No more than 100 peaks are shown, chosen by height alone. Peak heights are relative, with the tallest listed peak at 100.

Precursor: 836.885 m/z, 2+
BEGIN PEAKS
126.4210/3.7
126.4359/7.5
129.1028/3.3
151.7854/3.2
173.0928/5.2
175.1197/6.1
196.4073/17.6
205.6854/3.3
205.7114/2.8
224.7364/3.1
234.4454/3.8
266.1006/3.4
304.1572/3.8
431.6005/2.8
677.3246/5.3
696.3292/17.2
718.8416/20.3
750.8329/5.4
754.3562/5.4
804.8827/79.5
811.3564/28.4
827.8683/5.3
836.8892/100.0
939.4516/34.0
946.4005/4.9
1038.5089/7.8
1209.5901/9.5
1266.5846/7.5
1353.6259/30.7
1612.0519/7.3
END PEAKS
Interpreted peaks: 175.1197 y1+ +R, 304.1572 y2+ +E, 696.3292 y5+ +QTY, 811.3564 y6+ +D, 939.4516 y7+ +K, 1038.5089 y8+ +V, 1209.5901 y10+ +GN, 1266.5846 y11+ +G, 1353.6259 y12+ +S, 677.3246 y12++, 750.8329 y13++ +M[Oxidation], 173.0928 b2+ +TA, 718.8416 y13-CH4SO++, 804.8827 prec-CH4SO++, 827.8683 prec-H2O++
Best hit: TAM[Oxidation]SGGNVKDQTYER, 99%
Chemical formula: C67H109N21O27S; Share of listed intensity explained: 61%; Cleavages seen: 10 of 14; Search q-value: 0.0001; Protein: NEDD8-conjugating enzyme UBC12 (SMACR_03110, A0A8S9A1D2); Organism: Sordaria macrospora; Precursor neutral mass: 1671.755 Da; Residues the ladder does not order: T1-A2, G6-N7, Q11-Y13

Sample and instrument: The sample comes from Sordaria macrospora. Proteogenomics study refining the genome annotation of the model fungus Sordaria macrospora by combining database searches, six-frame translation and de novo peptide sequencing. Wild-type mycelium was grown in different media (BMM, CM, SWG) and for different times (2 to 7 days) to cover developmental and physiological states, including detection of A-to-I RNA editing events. Experimental condition: strain: R19027 (wild type); genotype: wild type; genome: PRJNA391581; material: mycelium; time: 7 days; medium: BMM liquid medium; method: trypsin digestion, pH 8. The protease used was trypsin.